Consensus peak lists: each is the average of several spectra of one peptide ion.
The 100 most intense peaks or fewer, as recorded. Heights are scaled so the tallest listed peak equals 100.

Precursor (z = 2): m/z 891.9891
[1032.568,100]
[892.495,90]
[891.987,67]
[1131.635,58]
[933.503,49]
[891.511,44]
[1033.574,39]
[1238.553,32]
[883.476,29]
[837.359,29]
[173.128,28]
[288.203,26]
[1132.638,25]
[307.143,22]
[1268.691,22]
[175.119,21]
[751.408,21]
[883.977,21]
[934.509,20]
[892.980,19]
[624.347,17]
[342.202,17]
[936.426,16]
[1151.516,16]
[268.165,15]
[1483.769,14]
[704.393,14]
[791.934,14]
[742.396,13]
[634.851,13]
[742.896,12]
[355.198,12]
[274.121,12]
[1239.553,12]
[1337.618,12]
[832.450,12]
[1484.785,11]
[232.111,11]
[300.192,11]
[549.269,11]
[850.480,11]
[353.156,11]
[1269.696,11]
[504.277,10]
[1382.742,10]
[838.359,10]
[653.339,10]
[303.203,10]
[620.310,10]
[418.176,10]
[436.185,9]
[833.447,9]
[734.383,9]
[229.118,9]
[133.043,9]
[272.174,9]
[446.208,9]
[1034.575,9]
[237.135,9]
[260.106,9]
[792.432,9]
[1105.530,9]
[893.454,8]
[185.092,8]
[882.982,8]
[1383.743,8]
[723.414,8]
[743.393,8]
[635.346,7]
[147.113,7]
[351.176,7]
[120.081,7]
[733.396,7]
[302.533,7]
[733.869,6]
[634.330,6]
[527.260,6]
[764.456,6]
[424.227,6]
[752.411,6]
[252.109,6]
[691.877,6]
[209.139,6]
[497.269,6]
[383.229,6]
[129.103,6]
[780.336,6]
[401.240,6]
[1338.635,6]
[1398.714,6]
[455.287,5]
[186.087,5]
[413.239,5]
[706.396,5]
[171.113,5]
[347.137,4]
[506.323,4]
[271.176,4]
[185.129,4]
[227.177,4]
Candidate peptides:
#1 SIVTNHVVTQSISELR | almost certain, 99%
PTMs: none; Formula: C76H131N23O26; Theoretical neutral mass: 1781.9636 Da; Backbone bonds with an ion: 12 of 15; Protein: Transcriptional activator CadC (cadC, P23890); Protein positions: 61-76; Taxon: Escherichia coli; Residues whose order the peaks leave open: S1-I2, S11-I12, S13-E14
Peak annotations: 175.119 (y1); 288.203 (y2); 504.277 (y4); 704.393 (y6); 832.450 (y7); 933.503 (y8); 1032.568 (y9); 1131.635 (y10); 1268.691 (y11); 634.851 (y11^2+); 1382.742 (y12); 691.877 (y12^2+); 1483.769 (y13); 742.396 (y13^2+); 791.934 (y14^2+); 300.192 (b3); 401.240 (b4); 751.408 (b7); 850.480 (b8); 271.176 (y2-NH3); 383.229 (b4-H2O); 497.269 (b5-H2O); 634.330 (b6-H2O); 733.396 (b7-H2O); 734.383 (b7-NH3); 173.128 (a2); 723.414 (a7); 882.982 (precursor-H2O^2+); 883.476 (precursor-NH3^2+); 891.987 (precursor^2+); 209.139 (internal HV-CO); 237.135 (internal HV); 252.109 (internal NH); 351.176 (internal NHV); 353.156 (internal TNH); 635.346 (y11^2+ iso1); 742.896 (y13^2+ iso1); 743.393 (y13^2+ iso2); 752.411 (b7 iso1); 792.432 (y14^2+ iso1); 833.447 (y7 iso1); 883.977 (precursor-NH3^2+ iso1); 892.495 (precursor^2+ iso1); 934.509 (y8 iso1); 1033.574 (y9 iso1); 1034.575 (y9 iso2); 1132.638 (y10 iso1); 1269.696 (y11 iso1); 1383.743 (y12 iso1); 1484.785 (y13 iso1)

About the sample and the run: The sample derives from Escherichia coli. For these spectra the fragmentation method was HCD.